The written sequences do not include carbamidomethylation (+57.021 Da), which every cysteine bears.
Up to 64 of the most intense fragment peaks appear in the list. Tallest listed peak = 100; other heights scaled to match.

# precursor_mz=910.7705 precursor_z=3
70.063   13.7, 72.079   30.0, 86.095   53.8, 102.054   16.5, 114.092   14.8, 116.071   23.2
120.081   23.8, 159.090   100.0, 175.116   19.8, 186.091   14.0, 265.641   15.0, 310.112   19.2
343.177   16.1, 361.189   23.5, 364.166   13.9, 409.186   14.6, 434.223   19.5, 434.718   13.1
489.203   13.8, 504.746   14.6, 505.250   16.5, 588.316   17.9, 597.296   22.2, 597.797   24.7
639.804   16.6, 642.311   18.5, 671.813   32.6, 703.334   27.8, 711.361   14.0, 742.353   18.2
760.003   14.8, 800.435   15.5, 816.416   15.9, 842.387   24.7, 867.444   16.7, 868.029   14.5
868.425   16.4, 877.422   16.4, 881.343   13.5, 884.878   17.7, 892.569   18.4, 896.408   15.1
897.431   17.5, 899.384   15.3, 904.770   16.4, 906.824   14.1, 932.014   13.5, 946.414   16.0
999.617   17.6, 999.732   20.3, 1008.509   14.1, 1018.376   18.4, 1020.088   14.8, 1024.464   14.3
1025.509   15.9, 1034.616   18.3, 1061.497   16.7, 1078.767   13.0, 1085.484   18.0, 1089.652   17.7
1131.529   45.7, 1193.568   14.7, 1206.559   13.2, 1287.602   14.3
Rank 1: (+43.01)-HEVPVYVASWMTGVADELDANVER - speculative, 35%
Assignments: 70.063 [imm(P)], 72.079 [imm(V)], 86.095 [imm(L/I)], 102.054 [imm(E)], 159.090 [imm(W)], 175.116 [y1], 310.112 [b2], 409.186 [b3], 434.223 [b7^2], 588.316 [y5], 597.296 [b10-H2O^2], 597.797 [b10-H2O^2 isotope], 671.813 [b11^2], 703.334 [y6], 816.416 [y7], 867.444 [b7], 904.770 [precursor-H2O^3], 1025.509 [b9], 1131.529 [y10], 1193.568 [b10-H2O], 1287.602 [y12]

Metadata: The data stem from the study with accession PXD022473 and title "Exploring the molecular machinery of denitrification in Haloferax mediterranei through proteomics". The analysed material came from Haloferax mediterranei ATCC 33500. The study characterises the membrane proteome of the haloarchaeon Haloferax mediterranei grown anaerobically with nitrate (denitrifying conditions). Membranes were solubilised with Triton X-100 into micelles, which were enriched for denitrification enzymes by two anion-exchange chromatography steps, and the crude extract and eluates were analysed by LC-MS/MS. The digestion used trypsin. Ions fragmented via CID.